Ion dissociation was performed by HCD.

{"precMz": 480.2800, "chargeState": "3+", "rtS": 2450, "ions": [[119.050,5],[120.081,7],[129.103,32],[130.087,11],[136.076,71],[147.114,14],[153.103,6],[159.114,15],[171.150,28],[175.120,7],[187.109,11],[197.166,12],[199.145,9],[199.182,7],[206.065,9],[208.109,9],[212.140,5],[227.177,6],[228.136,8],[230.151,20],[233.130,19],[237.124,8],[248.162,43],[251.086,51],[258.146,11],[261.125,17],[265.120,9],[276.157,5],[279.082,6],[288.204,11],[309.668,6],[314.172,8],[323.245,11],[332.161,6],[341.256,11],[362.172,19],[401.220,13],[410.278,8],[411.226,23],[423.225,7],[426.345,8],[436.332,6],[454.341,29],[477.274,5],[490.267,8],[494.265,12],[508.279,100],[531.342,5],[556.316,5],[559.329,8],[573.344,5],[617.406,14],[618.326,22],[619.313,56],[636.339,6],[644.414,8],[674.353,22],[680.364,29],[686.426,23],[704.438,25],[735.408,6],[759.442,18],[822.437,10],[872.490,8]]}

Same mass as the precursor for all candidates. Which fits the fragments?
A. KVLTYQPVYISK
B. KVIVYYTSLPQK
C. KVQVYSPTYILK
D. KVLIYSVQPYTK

The peptide is KVLIYSVQPYTK (D). Count the b and y ions that match: 2 for A, 2 for B, 1 for C and 11 for D.

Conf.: 0.90
Assigned peaks: {"508.279": "y4", "136.076": "imm. Y", "619.313": "y5-NH3", "248.162": "y2", "129.103": "y1-H2O", "454.341": "b4", "704.438": "b6", "686.426": "b6-H2O", "411.226": "y3", "618.326": "y5-H2O", "230.151": "y2-H2O", "362.172": "int. PYT", "233.130": "int. PY-CO", "261.125": "int. PY", "159.114": "int. SV-CO", "147.114": "y1", "617.406": "b5", "341.256": "b3", "323.245": "b3-H2O", "187.109": "int. SV", "130.087": "y1-NH3", "822.437": "y7", "265.120": "int. YT", "237.124": "int. YT-CO", "490.267": "y4-H2O", "426.345": "a4", "228.136": "int. VQ", "199.182": "int. LI-CO", "309.668": "y5-H2O^2", "735.408": "y6", "636.339": "y5", "227.177": "int. LI", "436.332": "b4-H2O", "477.274": "int. LIYS"}